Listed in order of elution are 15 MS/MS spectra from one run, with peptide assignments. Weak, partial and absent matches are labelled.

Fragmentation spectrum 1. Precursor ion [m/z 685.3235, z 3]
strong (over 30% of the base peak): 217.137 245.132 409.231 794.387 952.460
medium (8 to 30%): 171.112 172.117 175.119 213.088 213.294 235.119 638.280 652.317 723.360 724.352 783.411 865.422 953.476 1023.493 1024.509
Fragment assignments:
- 175.119: y1
- 409.231: y3
- 652.317: y5
- 723.360: y6
- 794.387: y7
- 865.422: y8
- 952.460: y9
- 1023.493: y10
- 213.088: b2-18
- 235.119: int PH
Likeliest peptide: [+42.0106]-STPTSASTQQASAAAQDPHR [good, 90%]
Calculated monoisotopic mass: 2052.9461 Da

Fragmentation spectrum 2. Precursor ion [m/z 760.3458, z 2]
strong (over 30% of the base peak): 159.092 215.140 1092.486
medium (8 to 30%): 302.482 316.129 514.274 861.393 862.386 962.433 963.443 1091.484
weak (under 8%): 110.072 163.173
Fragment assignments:
- 514.274: y4
- 861.393: y7
- 962.433: y8
- 1091.484: y9
- 215.140: a2
- 316.129: int WE
- 110.072: imm. H
- 159.092: imm. W
Likeliest peptide: ELWETTMDHTTR [good, 90%]
Calculated monoisotopic mass: 1518.6773 Da

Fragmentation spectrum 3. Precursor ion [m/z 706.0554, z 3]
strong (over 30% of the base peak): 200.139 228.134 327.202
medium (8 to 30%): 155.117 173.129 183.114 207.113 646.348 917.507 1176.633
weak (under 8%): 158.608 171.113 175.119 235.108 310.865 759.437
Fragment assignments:
- 175.119: y1
- 917.507: y8
- 171.113: b2
- 228.134: b3
- 327.202: b4
- 200.139: a3
Likeliest peptide: VAGVKMSLLNADSEIAVRSR [good, 90%]
Calculated monoisotopic mass: 2115.1470 Da

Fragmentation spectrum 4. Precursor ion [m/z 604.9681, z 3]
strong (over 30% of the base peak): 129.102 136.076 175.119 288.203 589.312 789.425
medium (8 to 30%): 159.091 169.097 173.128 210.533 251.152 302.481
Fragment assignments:
- 175.119: y1
- 288.203: y2
- 589.312: y4
- 789.425: y6
- 251.152: b2
- 159.091: imm. W
Likeliest peptide: LHDNDQTTVTVWDLR [good, 90%]
Calculated monoisotopic mass: 1811.8802 Da

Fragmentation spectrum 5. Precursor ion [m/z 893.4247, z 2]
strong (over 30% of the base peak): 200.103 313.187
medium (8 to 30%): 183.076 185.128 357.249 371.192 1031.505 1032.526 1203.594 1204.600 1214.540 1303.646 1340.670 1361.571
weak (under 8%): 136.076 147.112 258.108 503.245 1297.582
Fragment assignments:
- 147.112: y1
- 357.249: y3
- 200.103: b2
- 313.187: b3
- 183.076: b2-17
- 136.076: imm. Y
Likeliest peptide: AQIIM[+15.9949]DYYQGDDPLK [good, 90%]
Calculated monoisotopic mass: 1784.8291 Da

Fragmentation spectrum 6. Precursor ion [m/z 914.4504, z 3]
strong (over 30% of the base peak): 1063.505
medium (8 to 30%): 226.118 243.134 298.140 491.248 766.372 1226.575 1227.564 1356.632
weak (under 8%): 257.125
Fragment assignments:
- 491.248: y5
- 766.372: y7
- 1063.505: y10
- 1226.575: y11
- 243.134: int LE
- 257.125: int QGA
- 298.140: int PAE
Likeliest peptide: LM[+15.9949]KGQGC[+57.0215]IIGAGALEYPAEFQGASEK [tentative, 60%]

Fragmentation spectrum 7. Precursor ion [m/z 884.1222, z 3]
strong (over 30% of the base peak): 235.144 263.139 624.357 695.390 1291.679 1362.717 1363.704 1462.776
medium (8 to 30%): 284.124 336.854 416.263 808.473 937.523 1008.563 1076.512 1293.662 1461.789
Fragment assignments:
- 416.263: y3
- 624.357: y5
- 695.390: y6
- 808.473: y7
- 937.523: y8
- 1008.563: y9
- 1291.679: y12
- 1362.717: y13
- 1461.789: y14
- 263.139: b2
- 1076.512: b11
- 235.144: a2
- 284.124: int PAD
Likeliest peptide: VYLGGADQGSQIVAPADAEIAAHIQR [good, 90%]
Calculated monoisotopic mass: 2649.3511 Da

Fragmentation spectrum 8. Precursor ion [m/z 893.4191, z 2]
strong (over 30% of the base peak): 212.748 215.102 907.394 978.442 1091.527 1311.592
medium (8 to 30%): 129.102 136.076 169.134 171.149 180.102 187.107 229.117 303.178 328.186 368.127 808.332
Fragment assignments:
- 808.332: y8
- 907.394: y9
- 978.442: y10
- 1091.527: y11
- 1311.592: y13
- 215.102: b2
- 328.186: b3
- 129.102: y1-18
- 187.107: a2
- 368.127: int M[+15.9949]GY
- 136.076: imm. Y
Likeliest peptide: DVLM[+15.9949]GYLAVDSDAGSEK [good, 90%]
Calculated monoisotopic mass: 1784.8138 Da

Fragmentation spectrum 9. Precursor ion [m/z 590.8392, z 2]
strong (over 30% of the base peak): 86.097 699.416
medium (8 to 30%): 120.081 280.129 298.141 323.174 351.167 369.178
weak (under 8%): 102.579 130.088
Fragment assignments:
- 699.416: y6
- 298.141: b3
- 369.178: b4
- 280.129: b3-18
- 351.167: b4-18
- 86.097: imm. L/I
Likeliest peptide: [-17.0265]-QVSALPVSQLR [good, 90%]
Calculated monoisotopic mass: 1179.6612 Da

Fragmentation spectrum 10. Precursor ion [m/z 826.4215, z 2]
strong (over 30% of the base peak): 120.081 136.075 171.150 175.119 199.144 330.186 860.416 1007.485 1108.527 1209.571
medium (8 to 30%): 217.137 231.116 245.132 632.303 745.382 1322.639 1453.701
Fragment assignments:
- 175.119: y1
- 632.303: y6
- 745.382: y7
- 860.416: y8
- 1007.485: y9
- 1108.527: y10
- 1209.571: y11
- 1322.639: y12
- 1453.701: y13
- 199.144: b2
- 330.186: b3
- 171.150: a2
- 217.137: int ML-28
- 231.116: int VM
- 245.132: int ML
- 120.081: imm. F
Likeliest peptide: VVMLTTFDLDEAAAR [firm, 99%]
Calculated monoisotopic mass: 1650.8287 Da

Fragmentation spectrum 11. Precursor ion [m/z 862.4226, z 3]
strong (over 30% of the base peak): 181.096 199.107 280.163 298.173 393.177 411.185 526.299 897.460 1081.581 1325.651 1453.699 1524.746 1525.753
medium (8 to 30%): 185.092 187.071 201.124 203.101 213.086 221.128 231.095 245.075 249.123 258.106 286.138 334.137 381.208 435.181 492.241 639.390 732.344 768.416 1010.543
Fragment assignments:
- 526.299: y4
- 639.390: y5
- 768.416: y6
- 897.460: y7
- 1010.543: y8
- 1081.581: y9
- 1325.651: y11
- 1453.699: y13
- 1524.746: y14
- 231.095: b2
- 213.086: b2-18
- 411.185: b4-18
- 203.101: a2
- 181.096: int TP-18
- 187.071: int AD
- 199.107: int TP
- 201.124: int TV
- 221.128: int TF-28
- 245.075: int DE
- 249.123: int TF
- 280.163: int PTV-18
- 286.138: int ADV
- 298.173: int PTV
- 334.137: int FAD
- 435.181: int TFAD
- 1525.753: y14 isotope
Likeliest peptide: ETPTVTFADVAGADEAIEELHEIK [good, 90%]
Calculated monoisotopic mass: 2584.2544 Da

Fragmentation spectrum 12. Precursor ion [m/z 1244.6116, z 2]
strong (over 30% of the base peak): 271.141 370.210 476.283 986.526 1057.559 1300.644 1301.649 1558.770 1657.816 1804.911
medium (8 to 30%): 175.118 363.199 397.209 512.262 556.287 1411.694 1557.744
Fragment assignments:
- 175.118: y1
- 363.199: y3
- 476.283: y4
- 986.526: y10
- 1057.559: y11
- 1300.644: y14
- 1557.744: y16
- 271.141: b3
- 370.210: b4
- 556.287: b5
- 1411.694: y15-17
- 397.209: int DAPL
- 1301.649: y14 isotope
Likeliest peptide: AAQVWEFVEQGADAPLAGGDLSTR [good, 90%]
Calculated monoisotopic mass: 2487.2030 Da

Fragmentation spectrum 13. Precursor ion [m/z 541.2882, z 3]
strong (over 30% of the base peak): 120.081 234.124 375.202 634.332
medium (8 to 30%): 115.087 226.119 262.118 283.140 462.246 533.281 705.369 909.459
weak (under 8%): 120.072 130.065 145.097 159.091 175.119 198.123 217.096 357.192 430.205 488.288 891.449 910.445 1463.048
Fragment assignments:
- 175.119: y1
- 462.246: y3
- 533.281: y4
- 634.332: y5
- 705.369: y6
- 909.459: y8
- 262.118: b2
- 375.202: b3
- 488.288: b4
- 891.449: y8-18
- 357.192: b3-18
- 234.124: a2
- 198.123: int PQ-28
- 226.119: int PQ
- 283.140: int PQG
- 430.205: int PQGF
- 120.081: imm. F
- 159.091: imm. W
Likeliest peptide: NFLIPQGFATAWTR [firm, 99%]
Calculated monoisotopic mass: 1620.8413 Da

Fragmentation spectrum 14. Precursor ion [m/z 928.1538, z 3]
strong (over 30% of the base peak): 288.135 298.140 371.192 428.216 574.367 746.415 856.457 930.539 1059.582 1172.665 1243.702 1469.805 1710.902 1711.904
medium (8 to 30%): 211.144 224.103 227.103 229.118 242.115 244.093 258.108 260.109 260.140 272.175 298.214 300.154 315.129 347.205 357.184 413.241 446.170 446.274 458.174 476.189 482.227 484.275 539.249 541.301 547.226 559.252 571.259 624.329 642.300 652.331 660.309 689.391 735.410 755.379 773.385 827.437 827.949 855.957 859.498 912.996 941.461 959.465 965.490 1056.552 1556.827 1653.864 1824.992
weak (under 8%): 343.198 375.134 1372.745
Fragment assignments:
- 347.205: y3
- 446.274: y4
- 574.367: y5
- 689.391: y6
- 746.415: y7
- 859.498: y8
- 930.539: y9
- 1059.582: y10
- 1172.665: y11
- 1243.702: y12
- 1372.745: y13
- 1469.805: y14
- 735.410: y14^2
- 1556.827: y15
- 1653.864: y16
- 827.437: y16^2
- 1710.902: y17
- 855.957: y17^2
- 298.214: b3
- 413.241: b4
- 484.275: b5
- 541.301: b6
- 773.385: b8
- 959.465: b9
- 755.379: b8-18
- 941.461: b9-18
- 224.103: int GPS-18
- 227.103: int PE
- 229.118: int ID
- 242.115: int GPS
- 244.093: int DAG
- 260.109: int AGM
- 260.140: int TW-28
- 288.135: int TW
- 298.140: int PEA
- 300.154: int IDA
- 343.198: int DKV
- 371.192: int EALG
- 375.134: int DAGM
- 482.227: int PSPEA
- 856.457: y17^2 isotope
- 1711.904: y17 isotope
Likeliest peptide: AIIDAGMTWIGPSPEAIEALGDKVTAR [firm, 99%]
Calculated monoisotopic mass: 2781.4371 Da

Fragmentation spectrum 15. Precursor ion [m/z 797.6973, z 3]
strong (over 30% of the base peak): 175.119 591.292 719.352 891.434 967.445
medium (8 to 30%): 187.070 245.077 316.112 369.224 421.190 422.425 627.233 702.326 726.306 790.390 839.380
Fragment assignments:
- 175.119: y1
- 421.190: y3
- 591.292: y5
- 719.352: y6
- 790.390: y7
- 891.434: y8
- 627.233: b5
- 726.306: b6
- 839.380: b7
- 967.445: b8
- 702.326: y6-17
- 187.070: int AD
- 245.077: int DE
- 316.112: int ADE
Likeliest peptide: DGWMHVLQFADEATAQGLMDR [firm, 99%]
Calculated monoisotopic mass: 2390.0784 Da

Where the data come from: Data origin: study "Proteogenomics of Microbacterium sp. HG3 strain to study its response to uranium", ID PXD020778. The biological material was derived from Microbacterium sp. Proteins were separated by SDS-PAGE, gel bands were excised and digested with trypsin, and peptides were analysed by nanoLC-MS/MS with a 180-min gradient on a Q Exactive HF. Recorded for this sample: strain: HG3. Proteins were cut into peptides with trypsin. MS instrument: Q Exactive HF.